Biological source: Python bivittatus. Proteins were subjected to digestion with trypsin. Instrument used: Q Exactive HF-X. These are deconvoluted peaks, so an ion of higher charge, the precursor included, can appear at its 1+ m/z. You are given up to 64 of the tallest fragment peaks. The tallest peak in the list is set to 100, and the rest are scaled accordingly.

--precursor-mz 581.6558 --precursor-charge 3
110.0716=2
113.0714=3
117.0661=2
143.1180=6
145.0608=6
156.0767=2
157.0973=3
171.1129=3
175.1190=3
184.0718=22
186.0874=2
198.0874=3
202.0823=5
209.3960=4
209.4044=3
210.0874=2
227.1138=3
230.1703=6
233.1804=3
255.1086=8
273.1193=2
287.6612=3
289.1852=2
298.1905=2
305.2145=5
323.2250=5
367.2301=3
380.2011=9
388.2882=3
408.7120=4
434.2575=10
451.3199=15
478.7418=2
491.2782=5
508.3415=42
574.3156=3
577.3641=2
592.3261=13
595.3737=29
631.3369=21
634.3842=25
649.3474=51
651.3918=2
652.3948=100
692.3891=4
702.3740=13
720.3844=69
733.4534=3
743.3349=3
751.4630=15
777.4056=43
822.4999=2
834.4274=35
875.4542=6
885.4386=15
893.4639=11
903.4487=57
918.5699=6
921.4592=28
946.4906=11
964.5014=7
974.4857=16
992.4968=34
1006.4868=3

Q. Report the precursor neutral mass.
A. It comes to 1741.946 Da, via (m/z − 1.00728) × 3.

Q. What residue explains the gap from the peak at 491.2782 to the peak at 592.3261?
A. A difference of 101.0479 is observed; it matches threonine (T), residue mass 101.0477.

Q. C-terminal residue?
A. K (lysine).

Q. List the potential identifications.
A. (tmtpro)-EGTGAGGSAVGSGK(tmtpro)
Posterior probability: 99%

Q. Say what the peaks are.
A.
mz,ion
117.07,int GS-CO
143.12,int AV-CO
145.06,int GS
157.10,int VG
171.11,int AV
184.07,int GGS-H2O
186.09,int GAG
202.08,int GGS
273.12,int AGGS
289.19,y3-H2O^2
298.19,y3^2
305.21,cleaved tag
367.23,y5-H2O^2
434.26,b1
451.32,y1
491.28,b2
508.34,y2
574.32,b3-H2O
577.36,y3-H2O
592.33,b3
595.37,y3
631.34,b4-H2O
634.38,y4-H2O
649.35,b4
652.39,y4
692.39,a5
702.37,b5-H2O
720.38,b5
733.45,y5-H2O
751.46,y5
777.41,b6
822.50,y6
834.43,b7
893.46,a8
903.45,b8-H2O
921.46,b8
964.50,a9
974.49,b9-H2O
992.50,b9

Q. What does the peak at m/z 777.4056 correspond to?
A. m/z: 777.4056 | Ion: b6 | Description: the first 6 residues (EGTGAG), charge 1+

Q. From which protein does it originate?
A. Eukaryotic translation initiation factor 3 subunit H (EIF3H, A0A9F2KU18), residues 6 to 19.

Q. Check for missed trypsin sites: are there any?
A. There are none.

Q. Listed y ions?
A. y1, y2, y3, y4, y5 and y6.